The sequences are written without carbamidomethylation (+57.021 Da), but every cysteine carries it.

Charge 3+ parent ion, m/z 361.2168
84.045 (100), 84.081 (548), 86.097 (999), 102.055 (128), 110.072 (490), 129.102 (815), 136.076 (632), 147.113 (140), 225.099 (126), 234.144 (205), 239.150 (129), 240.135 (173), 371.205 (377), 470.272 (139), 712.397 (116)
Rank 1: QKILEVHSK - 0.99
Modified residues: none; Chemical formula: C48H84N14O14; Error: -0.5 ppm; Intensity explained: 88%; Bonds covered: 5 of 8; Order taken from the database: Q1-I3, L4-E5
Assignments:
m/z 86.097: imm L/I
m/z 129.102: y1-H2O
m/z 84.081: imm K-NH3
m/z 110.072: imm H
m/z 371.205: y3
m/z 234.144: y2
m/z 240.135: b2-NH3
m/z 147.113: y1
m/z 470.272: y4
m/z 239.150: b2-H2O
m/z 102.055: imm E
m/z 225.099: internal HS
m/z 712.397: y6
m/z 84.045: imm E-H2O

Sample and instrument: The origin of the sample is Microbacterium sp. The digesting enzyme was trypsin. The instrument used was Q Exactive HF.